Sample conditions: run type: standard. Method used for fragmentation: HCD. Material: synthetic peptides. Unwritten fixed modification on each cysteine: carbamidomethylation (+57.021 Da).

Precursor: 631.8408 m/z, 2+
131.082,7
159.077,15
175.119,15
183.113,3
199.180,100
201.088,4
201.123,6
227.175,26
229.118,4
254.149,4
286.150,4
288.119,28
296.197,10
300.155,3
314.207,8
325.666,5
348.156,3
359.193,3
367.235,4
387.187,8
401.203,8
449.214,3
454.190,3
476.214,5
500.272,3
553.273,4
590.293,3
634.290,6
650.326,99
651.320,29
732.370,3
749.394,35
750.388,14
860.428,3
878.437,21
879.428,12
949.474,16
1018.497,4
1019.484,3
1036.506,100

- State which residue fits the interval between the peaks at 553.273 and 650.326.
  Observed 97.053, residue mass 97.053, matched to proline (P).

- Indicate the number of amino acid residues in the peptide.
  A total of 11 residues.

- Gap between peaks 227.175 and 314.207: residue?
  Subtraction gives 87.032, which matches the residue mass of serine (S) (87.032).

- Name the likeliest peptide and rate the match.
  LISAEVPSYQR, confident

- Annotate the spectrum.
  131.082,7 int(SA-CO)
159.077,15 int(SA)
175.119,15 y1
183.113,3 int(IS-H2O)
199.180,100 a2
201.088,4 int(AE)
201.123,6 int(IS)
227.175,26 b2
229.118,4 int(EV)
254.149,4 n/a
286.150,4 y2-NH3
288.119,28 int(SAE)
296.197,10 b3-H2O
300.155,3 int(AEV)
314.207,8 b3
325.666,5 y5^2
348.156,3 int(PSY)
359.193,3 n/a
367.235,4 b4-H2O
387.187,8 int(SAEV)
401.203,8 int(ISAE)
449.214,3 y3-NH3
454.190,3 n/a
476.214,5 int(PSYQ)
500.272,3 n/a
553.273,4 y4
590.293,3 n/a
634.290,6 n/a
650.326,99 y5
651.320,29 n/a
732.370,3 y6-NH3
749.394,35 y6
750.388,14 n/a
860.428,3 y7-H2O
878.437,21 y7
879.428,12 n/a
949.474,16 y8
1018.497,4 y9-H2O
1019.484,3 y9-NH3
1036.506,100 y9

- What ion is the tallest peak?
  The peak at m/z 199.180 is a2: the first 2 residues (LI), charge 1+, minus CO.

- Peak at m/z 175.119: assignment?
  The ion at m/z 175.119 is y1, corresponding to the last residue (R), charge 1+.

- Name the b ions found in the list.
  b2 and b3.

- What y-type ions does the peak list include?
  y1, y4, y5, y6, y7, y8 and y9.